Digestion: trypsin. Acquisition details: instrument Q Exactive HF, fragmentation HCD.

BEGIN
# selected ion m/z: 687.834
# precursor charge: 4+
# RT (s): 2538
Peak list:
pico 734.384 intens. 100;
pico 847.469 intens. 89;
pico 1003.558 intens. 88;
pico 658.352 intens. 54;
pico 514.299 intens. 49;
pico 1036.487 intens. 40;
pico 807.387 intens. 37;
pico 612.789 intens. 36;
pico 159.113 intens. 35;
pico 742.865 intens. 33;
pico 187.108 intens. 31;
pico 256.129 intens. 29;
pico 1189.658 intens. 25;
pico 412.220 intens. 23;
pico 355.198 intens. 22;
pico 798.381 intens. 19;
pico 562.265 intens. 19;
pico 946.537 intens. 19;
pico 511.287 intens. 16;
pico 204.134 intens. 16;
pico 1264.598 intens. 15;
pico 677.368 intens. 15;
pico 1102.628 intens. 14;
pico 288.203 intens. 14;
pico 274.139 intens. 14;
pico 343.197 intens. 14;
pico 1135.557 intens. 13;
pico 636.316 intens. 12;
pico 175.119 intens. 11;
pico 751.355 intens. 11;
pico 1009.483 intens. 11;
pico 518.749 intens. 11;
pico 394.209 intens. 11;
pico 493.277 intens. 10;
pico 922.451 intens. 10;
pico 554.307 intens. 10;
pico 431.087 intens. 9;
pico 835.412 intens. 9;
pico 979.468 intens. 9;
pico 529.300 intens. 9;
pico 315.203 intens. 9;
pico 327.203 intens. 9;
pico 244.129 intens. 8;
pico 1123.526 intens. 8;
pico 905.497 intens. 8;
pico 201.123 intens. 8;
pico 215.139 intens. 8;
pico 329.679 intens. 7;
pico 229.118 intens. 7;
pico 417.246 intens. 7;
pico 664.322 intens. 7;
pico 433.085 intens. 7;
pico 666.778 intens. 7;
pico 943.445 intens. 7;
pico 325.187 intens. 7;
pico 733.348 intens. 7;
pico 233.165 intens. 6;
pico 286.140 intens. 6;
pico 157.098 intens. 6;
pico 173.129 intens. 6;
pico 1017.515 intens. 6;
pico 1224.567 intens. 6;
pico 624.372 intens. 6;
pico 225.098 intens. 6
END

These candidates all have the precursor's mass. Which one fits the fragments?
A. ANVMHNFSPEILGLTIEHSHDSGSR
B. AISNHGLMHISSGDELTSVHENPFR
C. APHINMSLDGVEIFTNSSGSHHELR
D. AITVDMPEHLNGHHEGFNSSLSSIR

Answer: C
b and y ions matched to peaks: 1 for A, 1 for B, 20 for C and 3 for D.

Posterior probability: 99%
Fragment matches: 1036.49 b10 | 807.39 y14(2+) | 612.79 y11(2+) | 742.87 y13(2+) | 798.38 y14-18(2+) | 562.27 y10(2+) | 1264.60 b12 | 288.20 y2 | 1135.56 b11 | 175.12 y1 | 751.36 b7 | 1009.48 y9 | 518.75 b10(2+) | 922.45 y8 | 554.31 y4 | 835.41 y7 | 979.47 b9 | 1123.53 y10 | 417.25 y3 | 664.32 b6 | 733.35 b7-18 | 286.14 internal-LDG | 1224.57 y11
Probable second peptide in the scan: SVSVGVIGYPNVGK [z=2] - 187.11 b2 | 204.13 y2 | 274.14 b3 | 514.30 y5 | 529.30 b6 | 734.38 y7 | 847.47 y8 | 946.54 y9 | 1003.56 y10 | 1102.63 y11 | 1189.66 y12